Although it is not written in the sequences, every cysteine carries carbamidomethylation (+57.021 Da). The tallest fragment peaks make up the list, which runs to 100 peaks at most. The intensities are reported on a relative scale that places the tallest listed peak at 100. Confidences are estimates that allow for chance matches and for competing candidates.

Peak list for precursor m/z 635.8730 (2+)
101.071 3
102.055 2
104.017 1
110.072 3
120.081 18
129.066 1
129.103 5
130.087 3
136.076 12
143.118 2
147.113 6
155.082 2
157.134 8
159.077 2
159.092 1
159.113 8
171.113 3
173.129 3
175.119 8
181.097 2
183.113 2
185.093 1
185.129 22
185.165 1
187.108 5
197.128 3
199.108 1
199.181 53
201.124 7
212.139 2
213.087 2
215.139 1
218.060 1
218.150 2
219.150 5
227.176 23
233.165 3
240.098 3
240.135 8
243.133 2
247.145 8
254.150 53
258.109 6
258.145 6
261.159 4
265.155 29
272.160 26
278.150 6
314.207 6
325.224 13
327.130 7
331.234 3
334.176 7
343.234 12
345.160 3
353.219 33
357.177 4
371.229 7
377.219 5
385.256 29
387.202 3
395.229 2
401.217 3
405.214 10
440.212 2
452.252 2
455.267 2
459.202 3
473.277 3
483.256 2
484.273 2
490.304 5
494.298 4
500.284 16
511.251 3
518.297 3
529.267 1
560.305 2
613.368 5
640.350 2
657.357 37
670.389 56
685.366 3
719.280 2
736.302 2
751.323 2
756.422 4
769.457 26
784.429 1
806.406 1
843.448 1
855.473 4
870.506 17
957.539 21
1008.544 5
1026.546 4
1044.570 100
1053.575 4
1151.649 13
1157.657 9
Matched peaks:
175.119  y1
385.256  y3
500.284  y4
613.368  y5
670.389  y6
769.457  y7
870.506  y8
957.539  y9
1044.570  y10
1157.657  y11
227.176  b2
314.207  b3
483.256  y4-NH3
484.273  b5-H2O
199.181  a2
143.118  internal GI-CO
171.113  internal GI
173.129  internal LS-CO
183.113  internal LS-H2O
201.124  internal LS
240.135  internal TVG-H2O
258.145  internal TVG
371.229  internal TVGI
Match: ILSSTVGIDLPR (99%)
PTMs: none; Chemical formula: C56H99N15O18; Explained intensity: 46%; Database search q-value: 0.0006; From protein: Paraflagellar rod component (Tb08.29O9.260, Q580G8); Position in protein: 34-45; Taxon: Trypanosoma brucei; Precursor neutral mass: 1269.731 Da

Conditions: The analysed material came from Trypanosoma brucei. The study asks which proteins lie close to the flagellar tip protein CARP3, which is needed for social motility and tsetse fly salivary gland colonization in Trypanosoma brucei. The digesting enzyme was trypsin. Source instrument: Q Exactive. Multiply charged fragments may be listed at their singly charged m/z, since the data were charge-deconvoluted.